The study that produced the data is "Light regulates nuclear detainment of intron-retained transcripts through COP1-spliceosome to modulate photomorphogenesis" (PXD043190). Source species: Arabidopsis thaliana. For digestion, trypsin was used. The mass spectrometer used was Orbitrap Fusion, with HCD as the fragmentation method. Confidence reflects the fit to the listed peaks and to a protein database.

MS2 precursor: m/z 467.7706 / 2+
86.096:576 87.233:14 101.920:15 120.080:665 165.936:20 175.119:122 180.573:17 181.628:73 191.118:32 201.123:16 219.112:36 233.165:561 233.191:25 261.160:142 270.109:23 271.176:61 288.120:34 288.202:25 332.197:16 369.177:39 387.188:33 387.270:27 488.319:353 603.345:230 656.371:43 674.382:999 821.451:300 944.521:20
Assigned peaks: 175.119 (y1 +R) | 288.202 (y2 +I) | 387.270 (y3 +V) | 488.319 (y4 +T) | 603.345 (y5 +D) | 674.382 (y6 +A) | 821.451 (y7 +F) | 261.160 (b2 +LF) | 332.197 (b3 +A) | 271.176 (y2-NH3) | 656.371 (y6-H2O) | 233.165 (a2) | 191.118 (int FA-CO) | 201.123 (int TV) | 219.112 (int FA) | 270.109 (int ADT-H2O) | 288.120 (int ADT) | 387.188 (int ADTV) | 86.096 (immonium L/I) | 120.080 (immonium F)
Hits:
  LFADTVIR, probability 0.99
Modified residues: none
Formula: C43H71N11O12
Calculated mass: 933.5284 Da
Precursor mass error: -1.8 ppm
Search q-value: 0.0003
Precursor neutral mass: 933.527 Da
Order not shown by the fragments: none